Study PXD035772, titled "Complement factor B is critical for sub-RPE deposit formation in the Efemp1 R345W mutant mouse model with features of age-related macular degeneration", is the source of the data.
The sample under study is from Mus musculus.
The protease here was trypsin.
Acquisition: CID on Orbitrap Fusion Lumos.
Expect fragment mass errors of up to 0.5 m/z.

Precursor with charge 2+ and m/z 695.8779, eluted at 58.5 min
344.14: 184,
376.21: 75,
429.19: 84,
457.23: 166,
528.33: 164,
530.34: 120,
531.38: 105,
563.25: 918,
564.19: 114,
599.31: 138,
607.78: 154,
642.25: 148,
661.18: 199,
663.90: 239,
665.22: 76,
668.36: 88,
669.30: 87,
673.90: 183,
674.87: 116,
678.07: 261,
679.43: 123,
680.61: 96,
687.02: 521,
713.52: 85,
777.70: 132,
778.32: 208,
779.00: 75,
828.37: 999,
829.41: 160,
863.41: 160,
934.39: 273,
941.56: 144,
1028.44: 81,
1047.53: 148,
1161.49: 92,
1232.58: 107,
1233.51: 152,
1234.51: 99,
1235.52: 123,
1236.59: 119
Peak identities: 344.14 is b1; 429.19 is a2; 457.23 is b2; 528.33 is b3; 563.25 is y5; 564.19 is y5 iso1; 599.31 is b4; 687.02 is precursor-H2O²⁺; 828.37 is b6; 829.41 is b6 iso1; 863.41 is y8; 934.39 is y9; 941.56 is b7; 1028.44 is b8; 1047.53 is y10
Match: (+229.16)-NLAANDLSTSR
Estimated probability: 99%
Other contenders: none found
Molecular formula: C54[13C]4H100N17[15N]O21
Calculated monoisotopic mass: 1389.7415 Da
Mass error: -0.2 ppm
Intensity explained: 57%
Backbone bonds with an ion: 7 of 10
Order taken from the database: N5-D6, T9-R11